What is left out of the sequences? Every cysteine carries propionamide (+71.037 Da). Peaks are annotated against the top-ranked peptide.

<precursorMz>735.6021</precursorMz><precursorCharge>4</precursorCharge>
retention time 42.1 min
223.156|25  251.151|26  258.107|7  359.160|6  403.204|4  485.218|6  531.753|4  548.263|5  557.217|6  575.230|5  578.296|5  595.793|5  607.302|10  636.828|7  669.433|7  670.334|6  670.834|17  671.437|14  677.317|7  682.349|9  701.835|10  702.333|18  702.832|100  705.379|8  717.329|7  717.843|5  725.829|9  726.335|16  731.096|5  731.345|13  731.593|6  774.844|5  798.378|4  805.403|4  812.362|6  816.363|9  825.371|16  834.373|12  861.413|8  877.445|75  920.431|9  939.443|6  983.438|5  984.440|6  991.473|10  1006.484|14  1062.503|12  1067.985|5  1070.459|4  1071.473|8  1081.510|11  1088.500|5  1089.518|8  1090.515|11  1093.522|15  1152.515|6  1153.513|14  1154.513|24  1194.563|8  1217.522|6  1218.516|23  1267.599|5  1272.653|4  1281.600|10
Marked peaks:
y5 548.263
y6 677.317
y7 805.403
y7^2 403.204
y8 920.431
y9 991.473
y10 1062.503
y10^2 531.753
y12 1272.653
y12^2 636.828
y17^2 861.413
b8 1081.510
b14^2 834.373
b16^2 939.443
b19^2 1067.985
b13-H2O^2 774.844
b14-H2O^2 825.371
prec-H2O^4 731.096
prec-NH3^4 731.345
prec-NH3^4 M+1 731.593
Rank 1: IREEELCHHSSSSTPLAADKESQGEK (good)
PTMs: only the fixed ones; Calculated monoisotopic mass: 2938.3727 Da; Mass error: +2.2 ppm; Organism: Homo sapiens; Precursor neutral mass: 2938.379 Da; Stretches of unproven order: I1-H8, S10-T14, P15-L16, S22-K26

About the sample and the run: Sample organism: Homo sapiens. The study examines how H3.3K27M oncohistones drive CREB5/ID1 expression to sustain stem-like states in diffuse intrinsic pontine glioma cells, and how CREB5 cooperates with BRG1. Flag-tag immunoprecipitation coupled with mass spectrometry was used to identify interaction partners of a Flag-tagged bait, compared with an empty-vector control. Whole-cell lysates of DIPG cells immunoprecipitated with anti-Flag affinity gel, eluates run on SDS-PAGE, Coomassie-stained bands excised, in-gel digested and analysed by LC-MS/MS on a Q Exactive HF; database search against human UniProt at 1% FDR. Conditions of this sample: material: anti-Flag immunoprecipitate from whole-cell lysate; extract: Flag affinity pull-down, SDS-PAGE gel bands. Digest: trypsin. These are HCD spectra acquired on Q Exactive HF.